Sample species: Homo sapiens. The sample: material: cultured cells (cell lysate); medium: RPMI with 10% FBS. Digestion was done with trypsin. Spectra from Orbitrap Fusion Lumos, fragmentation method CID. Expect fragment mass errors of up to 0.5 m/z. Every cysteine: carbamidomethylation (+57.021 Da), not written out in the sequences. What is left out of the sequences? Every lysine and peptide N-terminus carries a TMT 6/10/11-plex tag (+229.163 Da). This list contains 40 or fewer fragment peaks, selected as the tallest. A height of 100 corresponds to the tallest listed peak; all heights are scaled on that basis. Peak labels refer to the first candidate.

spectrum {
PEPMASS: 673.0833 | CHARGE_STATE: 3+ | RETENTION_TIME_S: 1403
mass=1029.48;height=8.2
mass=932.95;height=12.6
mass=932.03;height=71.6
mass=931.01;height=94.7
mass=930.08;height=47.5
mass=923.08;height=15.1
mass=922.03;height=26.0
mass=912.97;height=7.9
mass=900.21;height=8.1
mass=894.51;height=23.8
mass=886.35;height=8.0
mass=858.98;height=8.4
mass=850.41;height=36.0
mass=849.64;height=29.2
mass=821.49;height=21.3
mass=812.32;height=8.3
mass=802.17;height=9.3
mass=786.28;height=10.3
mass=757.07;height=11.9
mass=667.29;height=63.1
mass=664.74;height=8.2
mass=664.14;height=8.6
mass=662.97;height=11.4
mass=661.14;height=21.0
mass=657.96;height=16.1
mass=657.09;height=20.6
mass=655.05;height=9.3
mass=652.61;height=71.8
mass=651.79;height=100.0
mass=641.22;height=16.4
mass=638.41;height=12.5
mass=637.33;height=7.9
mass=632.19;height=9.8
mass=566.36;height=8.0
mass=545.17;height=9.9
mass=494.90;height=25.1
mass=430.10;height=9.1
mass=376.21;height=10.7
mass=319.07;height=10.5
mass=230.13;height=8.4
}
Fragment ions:
376.21 y1
566.36 y6++
667.29 parent-H2O+++
757.07 b10++
821.49 b11++
858.98 y11++
886.35 b6
Best candidate: AINTQEVAVKEK
Confidence in the match: fairly high, 90%
PTMs: only the fixed ones | Molecular formula: C81[13C]12H160N19[15N]3O26 | Calculated mass: 2016.2188 Da | Matched intensity: 14% | Backbone bonds with an ion: 4 of 11 | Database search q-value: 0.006 | From protein: Huntingtin-interacting protein 1 (HIP1, O00291) | Order not fixed by the main ion series: I2-E6, V7-K10